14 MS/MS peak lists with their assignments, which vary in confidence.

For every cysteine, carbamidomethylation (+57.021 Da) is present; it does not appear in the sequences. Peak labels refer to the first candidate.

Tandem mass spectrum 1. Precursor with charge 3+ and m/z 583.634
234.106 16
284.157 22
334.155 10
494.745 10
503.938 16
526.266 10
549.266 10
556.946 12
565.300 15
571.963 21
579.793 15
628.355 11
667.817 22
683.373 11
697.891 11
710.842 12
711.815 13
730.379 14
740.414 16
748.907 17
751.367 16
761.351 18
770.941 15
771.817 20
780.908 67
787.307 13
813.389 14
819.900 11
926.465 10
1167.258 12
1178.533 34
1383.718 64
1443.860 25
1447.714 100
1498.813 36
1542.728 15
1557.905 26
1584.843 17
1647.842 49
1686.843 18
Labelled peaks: 284.157 b3-H2O, 565.300 y5, 667.817 y13(2+), 748.907 y15-CH4SO(2+), 751.367 y7, 780.908 y15(2+), 1178.533 y12, 1383.718 y14-CH4SO, 1447.714 y14, 1647.842 y16
Best candidate: TSILRPGGSEDASAM(+15.99)LK, good
Molecular formula: C72H125N21O27S | Matched intensity: 47% | Taxon: Mus musculus

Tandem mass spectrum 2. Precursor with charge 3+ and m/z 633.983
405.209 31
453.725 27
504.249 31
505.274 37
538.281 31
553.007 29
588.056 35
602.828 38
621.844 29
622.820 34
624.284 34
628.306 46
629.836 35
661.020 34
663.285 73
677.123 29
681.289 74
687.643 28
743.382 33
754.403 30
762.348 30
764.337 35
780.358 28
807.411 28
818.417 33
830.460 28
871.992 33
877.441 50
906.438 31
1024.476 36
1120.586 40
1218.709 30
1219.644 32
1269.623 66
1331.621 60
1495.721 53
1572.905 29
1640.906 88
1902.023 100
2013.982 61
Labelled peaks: 405.209 b3, 453.725 y7(2+), 504.249 y8(2+), 628.306 precursor-NH3(3+), 663.285 b5-H2O, 681.289 b5, 743.382 y6, 762.348 b6-H2O, 780.358 b6, 906.438 y7, 1120.586 y9, 1219.644 y10, 1495.721 y12
Best candidate: QLYEM(+15.99)VLTYSFHQPK, good
Molecular formula: C88H130N20O25S | Matched intensity: 33% | Taxon: Mus musculus

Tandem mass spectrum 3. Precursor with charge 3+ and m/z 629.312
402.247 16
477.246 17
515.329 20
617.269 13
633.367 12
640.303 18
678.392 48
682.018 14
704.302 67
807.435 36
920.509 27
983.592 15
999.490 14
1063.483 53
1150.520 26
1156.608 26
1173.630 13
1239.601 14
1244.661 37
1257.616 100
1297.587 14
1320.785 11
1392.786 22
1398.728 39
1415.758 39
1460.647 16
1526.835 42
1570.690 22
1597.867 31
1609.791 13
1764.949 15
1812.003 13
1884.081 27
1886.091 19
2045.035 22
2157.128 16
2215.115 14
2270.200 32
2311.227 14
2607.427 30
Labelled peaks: 617.269 y5, 640.303 y6-CH4SO, 704.302 y6, 999.490 y9-CH4SO, 1063.483 y9, 1150.520 y10, 1297.587 y11, 1460.647 y12, 1570.690 y13-H2O
Best candidate: ALIQYFSPYVSADM(+15.99)HK, good
Molecular formula: C87H128N20O25S | Matched intensity: 23% | Taxon: Mus musculus

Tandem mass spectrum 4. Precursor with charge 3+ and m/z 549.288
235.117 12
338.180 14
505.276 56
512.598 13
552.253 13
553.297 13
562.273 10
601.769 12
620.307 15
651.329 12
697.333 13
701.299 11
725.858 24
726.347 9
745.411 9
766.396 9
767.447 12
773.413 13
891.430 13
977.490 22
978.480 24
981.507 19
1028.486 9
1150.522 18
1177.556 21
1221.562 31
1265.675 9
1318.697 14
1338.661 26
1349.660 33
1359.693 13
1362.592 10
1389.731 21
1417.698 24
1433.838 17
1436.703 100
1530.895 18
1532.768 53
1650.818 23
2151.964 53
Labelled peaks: 505.276 y4, 552.253 PPHGY internal, 981.507 y8, 1338.661 y11, 1417.698 y12-H2O, 1532.768 y13
Best candidate: LPPHGYPLEHPFNK, good
Molecular formula: C79H112N20O19 | Matched intensity: 23% | Taxon: Mus musculus

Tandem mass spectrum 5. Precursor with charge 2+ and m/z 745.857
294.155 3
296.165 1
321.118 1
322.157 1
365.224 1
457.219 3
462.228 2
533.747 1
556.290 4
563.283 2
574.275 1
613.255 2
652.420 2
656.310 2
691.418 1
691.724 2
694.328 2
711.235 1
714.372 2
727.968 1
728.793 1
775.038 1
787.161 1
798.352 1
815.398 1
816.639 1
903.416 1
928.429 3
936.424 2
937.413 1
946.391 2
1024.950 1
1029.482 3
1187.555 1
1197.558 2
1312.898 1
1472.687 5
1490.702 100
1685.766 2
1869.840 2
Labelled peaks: 294.155 b3, 457.219 b4, 462.228 y3, 556.290 b5, 563.283 y4, 928.429 b8, 1029.482 b9, 1197.558 y9, 1490.702 precursor
Best candidate: HGVYVWGETWEK, good
Molecular formula: C71H95N17O19 | Matched intensity: 71% | Taxon: Mus musculus

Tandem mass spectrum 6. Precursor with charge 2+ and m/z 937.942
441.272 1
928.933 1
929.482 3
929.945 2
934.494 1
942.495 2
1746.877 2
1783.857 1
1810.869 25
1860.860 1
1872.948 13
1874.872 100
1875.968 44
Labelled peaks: 928.933 precursor-H2O(2+), 1874.872 precursor
Best candidate: M(+15.99)M(+15.99)LDHCLELQLFHR, tentative

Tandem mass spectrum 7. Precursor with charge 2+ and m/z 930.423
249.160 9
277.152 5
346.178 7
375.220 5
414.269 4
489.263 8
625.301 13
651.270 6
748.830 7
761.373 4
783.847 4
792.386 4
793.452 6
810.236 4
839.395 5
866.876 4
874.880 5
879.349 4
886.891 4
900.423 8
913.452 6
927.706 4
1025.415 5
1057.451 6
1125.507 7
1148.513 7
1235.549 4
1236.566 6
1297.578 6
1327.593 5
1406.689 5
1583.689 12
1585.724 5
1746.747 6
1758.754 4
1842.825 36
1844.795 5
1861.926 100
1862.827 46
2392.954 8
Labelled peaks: 249.160 a2, 277.152 b2, 346.178 b3-H2O, 375.220 y3, 489.263 y4, 625.301 b5, 748.830 y15(2+), 761.373 y8, 1148.513 y12, 1235.549 y13, 1583.689 y16, 1746.747 y17
Best candidate: IYSFNSANDSGGSANLDK, good
Molecular formula: C78H118N22O31 | Matched intensity: 22% | Taxon: Mus musculus

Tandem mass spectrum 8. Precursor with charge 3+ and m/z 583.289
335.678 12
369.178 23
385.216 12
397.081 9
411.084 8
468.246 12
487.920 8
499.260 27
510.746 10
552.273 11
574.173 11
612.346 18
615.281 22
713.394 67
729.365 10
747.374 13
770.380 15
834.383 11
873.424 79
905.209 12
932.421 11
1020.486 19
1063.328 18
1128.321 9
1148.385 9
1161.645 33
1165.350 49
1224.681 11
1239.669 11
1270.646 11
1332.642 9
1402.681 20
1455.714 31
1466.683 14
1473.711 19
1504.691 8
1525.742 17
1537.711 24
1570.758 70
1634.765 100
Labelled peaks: 369.178 PAAE internal, 385.216 y3, 468.246 PAAEV internal, 499.260 y4, 510.746 y8(2+), 612.346 y5, 615.281 PAAEVM(+15.99) internal, 713.394 y6, 873.424 y7, 1020.486 y8, 1402.681 y12-CH4SO, 1466.683 y12, 1473.711 y13-CH4SO, 1537.711 y13, 1570.758 y14-CH4SO, 1634.765 y14
Best candidate: LPAAEVM(+15.99)FCTLNTHK, firm
Molecular formula: C76H122N20O23S2 | Matched intensity: 61% | Taxon: Mus musculus

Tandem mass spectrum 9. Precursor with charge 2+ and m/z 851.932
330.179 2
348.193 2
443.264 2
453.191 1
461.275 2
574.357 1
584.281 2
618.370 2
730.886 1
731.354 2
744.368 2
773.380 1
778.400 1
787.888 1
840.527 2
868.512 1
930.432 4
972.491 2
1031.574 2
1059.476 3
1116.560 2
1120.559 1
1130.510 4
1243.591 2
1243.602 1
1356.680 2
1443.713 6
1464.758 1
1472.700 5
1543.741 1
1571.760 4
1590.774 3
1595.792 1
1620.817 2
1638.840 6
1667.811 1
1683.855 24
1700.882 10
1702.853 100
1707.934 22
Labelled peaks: 453.191 b4-H2O, 584.281 b5, 731.354 b6, 778.400 y13(2+), 972.491 y8
Best candidate: M(+15.99)HSVLFSILQCHSK, tentative

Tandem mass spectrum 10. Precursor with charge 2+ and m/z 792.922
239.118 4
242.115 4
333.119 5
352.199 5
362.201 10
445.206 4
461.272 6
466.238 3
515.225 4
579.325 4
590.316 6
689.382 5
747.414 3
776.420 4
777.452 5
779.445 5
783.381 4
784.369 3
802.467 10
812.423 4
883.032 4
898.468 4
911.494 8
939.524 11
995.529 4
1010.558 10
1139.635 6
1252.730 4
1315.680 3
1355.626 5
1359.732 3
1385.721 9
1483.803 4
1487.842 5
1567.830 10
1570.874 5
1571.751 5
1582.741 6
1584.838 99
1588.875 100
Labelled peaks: 333.119 b3, 362.201 y3, 461.272 y4, 515.225 b5-H2O, 590.316 y5, 689.382 y6, 783.381 b7, 802.467 y7, 939.524 y8, 995.529 b9, 1139.635 y10, 1252.730 y11, 1483.803 y13, 1584.838 precursor
Best candidate: TCAISIHLVEVSQK, firm
Molecular formula: C68H117N19O22S | Matched intensity: 44% | Taxon: Mus musculus

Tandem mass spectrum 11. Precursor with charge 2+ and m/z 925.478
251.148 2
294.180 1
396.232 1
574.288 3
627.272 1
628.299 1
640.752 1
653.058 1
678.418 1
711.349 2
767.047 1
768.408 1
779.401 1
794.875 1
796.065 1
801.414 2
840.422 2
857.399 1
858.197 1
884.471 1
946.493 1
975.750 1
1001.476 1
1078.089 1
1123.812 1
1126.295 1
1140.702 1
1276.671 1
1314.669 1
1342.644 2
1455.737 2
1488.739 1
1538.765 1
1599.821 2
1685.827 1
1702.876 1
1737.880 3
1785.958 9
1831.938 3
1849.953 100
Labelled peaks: 251.148 b2, 294.180 y2, 574.288 b4, 678.418 y6, 711.349 b5, 1276.671 y11, 1342.644 b11, 1455.737 b12, 1538.765 b13-H2O, 1599.821 y13, 1685.827 b14-H2O, 1849.953 precursor
Best candidate: LHWHHLM(+15.99)SNGIITFK, good
Molecular formula: C86H128N24O20S | Matched intensity: 72% | Taxon: Mus musculus

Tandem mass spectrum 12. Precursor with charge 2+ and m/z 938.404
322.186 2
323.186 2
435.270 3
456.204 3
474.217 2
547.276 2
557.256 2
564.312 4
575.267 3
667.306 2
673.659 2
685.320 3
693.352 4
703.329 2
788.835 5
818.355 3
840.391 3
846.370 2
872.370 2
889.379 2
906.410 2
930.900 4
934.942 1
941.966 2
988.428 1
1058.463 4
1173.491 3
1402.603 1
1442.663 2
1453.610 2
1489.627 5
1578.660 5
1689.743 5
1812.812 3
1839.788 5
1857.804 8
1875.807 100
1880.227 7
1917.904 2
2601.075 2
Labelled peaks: 322.186 y2, 435.270 y3, 456.204 b5-H2O, 474.217 b5, 547.276 a6, 557.256 b6-H2O, 564.312 y4, 575.267 b6, 685.320 b7-H2O, 693.352 y5, 703.329 b7, 788.835 y13(2+), 818.355 b8, 840.391 y6, 872.370 b9-NH3, 889.379 b9, 906.410 precursor-CH4SO(2+), 1058.463 y8, 1173.491 y9, 1402.603 y11, 1489.627 y12, 1689.743 y14, 1875.807 precursor
Best candidate: GEISSTQDAM(+15.99)M(+15.99)EEIFR, firm
Molecular formula: C76H122N20O31S2 | Matched intensity: 76% | Taxon: Mus musculus

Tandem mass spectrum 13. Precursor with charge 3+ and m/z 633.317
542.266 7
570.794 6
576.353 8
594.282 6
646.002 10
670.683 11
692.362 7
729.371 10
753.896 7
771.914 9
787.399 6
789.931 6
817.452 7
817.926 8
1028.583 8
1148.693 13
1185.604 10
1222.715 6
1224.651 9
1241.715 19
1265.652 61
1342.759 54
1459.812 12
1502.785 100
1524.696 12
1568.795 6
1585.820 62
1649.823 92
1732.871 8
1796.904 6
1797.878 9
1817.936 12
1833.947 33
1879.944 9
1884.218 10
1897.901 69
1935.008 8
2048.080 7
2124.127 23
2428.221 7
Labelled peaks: 1028.583 y9, 1241.715 y11, 1342.759 y12, 1502.785 y13, 1585.820 y14-CH4SO, 1649.823 y14, 1796.904 y15
Best candidate: TFM(+15.99)CTGRPGWLTVSLR, good
Molecular formula: C83H132N24O23S2 | Matched intensity: 44% | Taxon: Mus musculus

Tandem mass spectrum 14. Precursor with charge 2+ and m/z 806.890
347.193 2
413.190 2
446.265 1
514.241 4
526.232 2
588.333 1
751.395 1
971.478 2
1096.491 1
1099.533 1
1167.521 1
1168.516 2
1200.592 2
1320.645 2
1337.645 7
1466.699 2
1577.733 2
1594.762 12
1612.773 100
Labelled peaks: 347.193 y3, 413.190 b4, 446.265 y4, 514.241 b5, 588.333 y6, 751.395 y7, 971.478 y9, 1096.491 b10, 1099.533 y10, 1167.521 b11, 1200.592 y11, 1320.645 y12-NH3, 1337.645 y12, 1466.699 b14, 1612.773 precursor
Best candidate: GAFHTQGYYAAVEAK, firm
Molecular formula: C74H105N19O22 | Matched intensity: 88%

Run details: Source organism: Mus musculus. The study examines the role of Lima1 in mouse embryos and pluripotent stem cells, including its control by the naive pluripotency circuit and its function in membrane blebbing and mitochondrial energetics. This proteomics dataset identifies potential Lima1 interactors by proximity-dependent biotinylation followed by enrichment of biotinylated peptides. Proteins were subjected to digestion with trypsin. The instrument in this experiment was timsTOF Pro. Fragments with a clear isotope pattern were recalculated as singly charged ions.